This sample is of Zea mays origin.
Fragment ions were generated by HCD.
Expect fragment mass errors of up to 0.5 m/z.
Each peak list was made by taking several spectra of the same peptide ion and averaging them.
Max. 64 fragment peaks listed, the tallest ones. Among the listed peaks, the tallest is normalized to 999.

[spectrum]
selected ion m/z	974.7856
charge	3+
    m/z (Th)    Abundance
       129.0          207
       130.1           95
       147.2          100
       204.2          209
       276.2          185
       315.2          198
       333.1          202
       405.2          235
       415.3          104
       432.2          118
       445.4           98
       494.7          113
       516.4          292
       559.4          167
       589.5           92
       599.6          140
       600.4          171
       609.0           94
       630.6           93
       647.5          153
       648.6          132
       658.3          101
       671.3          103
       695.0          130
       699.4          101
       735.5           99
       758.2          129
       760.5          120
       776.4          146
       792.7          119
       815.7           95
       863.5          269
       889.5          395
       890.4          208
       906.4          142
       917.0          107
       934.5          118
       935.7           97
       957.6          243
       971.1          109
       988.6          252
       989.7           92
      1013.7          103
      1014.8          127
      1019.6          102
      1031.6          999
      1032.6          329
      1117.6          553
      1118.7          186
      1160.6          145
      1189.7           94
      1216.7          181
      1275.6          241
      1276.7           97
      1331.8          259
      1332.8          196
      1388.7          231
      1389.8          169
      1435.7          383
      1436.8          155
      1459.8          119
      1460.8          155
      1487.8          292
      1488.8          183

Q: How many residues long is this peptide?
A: A total of 27 residues.

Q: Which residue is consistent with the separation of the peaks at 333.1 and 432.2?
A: That is a gap of 99.1, so it matches valine (V) (residue mass 99.1).

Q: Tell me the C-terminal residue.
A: Lysine, K.

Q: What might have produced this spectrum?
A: RYGIVNGEVEVDGVC(+57.02)DEPASENTVEGK [near certain, 99%]

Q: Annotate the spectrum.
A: 147.2 y1, 204.2 y2, 315.2 y3-H2O, 333.1 y3, 415.3 y4-NH3, 432.2 y4, 445.4 b8++, 516.4 y5-NH3 or y10++, 559.4 b10++, 589.5 b5, 609.0 b11++, 647.5 y6, 695.0 b13++, 735.5 b14-H2O++, 760.5 b7, 776.4 y7, 863.5 y8, 889.5 b8, 890.4 b8 M+1, 934.5 y9, 988.6 b9, 989.7 b9 M+1, 1031.6 y10, 1032.6 y10 M+1, 1117.6 b10, 1118.7 b10 M+1, 1160.6 y11, 1216.7 b11, 1275.6 y12, 1276.7 y12 M+1, 1331.8 b12, 1332.8 b12 M+1, 1388.7 b13 or b26++, 1435.7 y13, 1436.8 y13 M+1, 1487.8 b14, 1488.8 b14 M+1

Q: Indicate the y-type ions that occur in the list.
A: y1, y2, y3, y4, y6, y7, y8, y9, y10, y11, y12 and y13.

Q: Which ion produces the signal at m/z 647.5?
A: mz=647.5; ion=y6; description=the last 6 residues (NTVEGK), charge 1+